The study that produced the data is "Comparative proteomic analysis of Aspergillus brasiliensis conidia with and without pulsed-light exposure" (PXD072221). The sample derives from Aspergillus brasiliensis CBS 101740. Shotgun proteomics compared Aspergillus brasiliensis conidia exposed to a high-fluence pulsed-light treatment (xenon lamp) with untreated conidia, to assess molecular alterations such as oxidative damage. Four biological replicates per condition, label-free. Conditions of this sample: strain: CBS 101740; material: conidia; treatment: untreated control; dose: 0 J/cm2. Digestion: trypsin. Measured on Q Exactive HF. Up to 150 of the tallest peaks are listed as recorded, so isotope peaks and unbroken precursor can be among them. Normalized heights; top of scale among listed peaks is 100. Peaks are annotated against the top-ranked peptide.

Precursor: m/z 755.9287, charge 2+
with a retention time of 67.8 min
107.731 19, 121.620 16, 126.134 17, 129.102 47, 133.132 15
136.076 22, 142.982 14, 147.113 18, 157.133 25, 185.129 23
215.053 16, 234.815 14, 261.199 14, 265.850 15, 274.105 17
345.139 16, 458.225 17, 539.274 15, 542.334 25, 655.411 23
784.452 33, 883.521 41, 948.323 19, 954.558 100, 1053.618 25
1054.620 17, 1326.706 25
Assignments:
y1-H2O: 129.102
y1: 147.113
a2: 157.133
b2: 185.129
b5: 458.225
b6-H2O: 539.274
y6: 542.334
y7: 655.411
y8: 784.452
y9: 883.521
y10: 954.558
y11: 1053.618
y11 isotope: 1054.620
y14: 1326.706
Assignment: ALSDAVAVELGGPALK
Reliability: 99%
Other candidates: none
PTMs: none
Formula: C67H115N17O22
Precursor mass error: +1.7 ppm
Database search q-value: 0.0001
From protein: Nuclear pore protein (ASPBRDRAFT_35918, A0A1L9UYV9)
Neutral mass: 1509.843 Da